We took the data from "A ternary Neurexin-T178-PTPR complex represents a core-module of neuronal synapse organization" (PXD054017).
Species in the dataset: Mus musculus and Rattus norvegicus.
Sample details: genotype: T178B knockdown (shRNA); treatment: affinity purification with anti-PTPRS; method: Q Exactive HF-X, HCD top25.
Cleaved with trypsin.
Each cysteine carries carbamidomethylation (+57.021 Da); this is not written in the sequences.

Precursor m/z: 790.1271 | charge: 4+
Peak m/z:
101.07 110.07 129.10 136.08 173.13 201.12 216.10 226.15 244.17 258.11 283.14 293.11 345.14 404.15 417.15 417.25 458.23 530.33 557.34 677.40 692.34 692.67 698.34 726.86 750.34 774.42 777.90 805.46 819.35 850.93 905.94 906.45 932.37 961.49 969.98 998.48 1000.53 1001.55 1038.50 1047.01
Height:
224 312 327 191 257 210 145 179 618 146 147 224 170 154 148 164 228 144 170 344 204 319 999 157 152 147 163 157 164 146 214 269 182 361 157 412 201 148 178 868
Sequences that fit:
- LSQEYESIDPGQQFT(-h2o)WEHSNLEANKPK - 30%
Observed mass: 3156.479 Da
Annotated peaks: 101.07 imm(Q), 110.07 imm(H), 129.10 y1-H2O+, 136.08 imm(Y), 173.13 a2+, 201.12 b2+, 216.10 int SQ, 226.15 y2-H2O+, 244.17 y2+, 258.11 int QE, 283.14 int PGQ, 293.11 int EY, 345.14 int SQE, 458.23 b4+, 557.34 y5+, 698.34 y18+++, 726.86 y12++, 750.34 b6+, 819.35 b7-H2O+, 905.94 y15++, 906.45 y15++ iso1, 969.98 y16++, 998.48 y17++, 1000.53 y9+, 1038.50 y18-NH3++, 1047.01 y18++